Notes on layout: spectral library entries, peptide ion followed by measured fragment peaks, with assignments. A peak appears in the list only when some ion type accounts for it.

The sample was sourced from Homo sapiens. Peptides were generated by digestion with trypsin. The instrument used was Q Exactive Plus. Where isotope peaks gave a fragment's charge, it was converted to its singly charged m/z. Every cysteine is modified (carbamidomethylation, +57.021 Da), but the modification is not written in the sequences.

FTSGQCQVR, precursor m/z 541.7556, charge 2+
101.07	2	Q immonium
120.08	47	F immonium
175.12	12	y1
221.13	37	a2
231.11	6	b2-H2O
249.12	20	b2
274.19	5	y2
318.15	2	b3-H2O
345.67	4	y5++
408.70	2	y7-H2O++
409.19	4	y7-NH3++
417.70	8	y7++
562.28	22	y4
690.33	7	y5
747.36	21	y6
834.39	100	y7
935.44	8	y8
Confidence: confident, 99%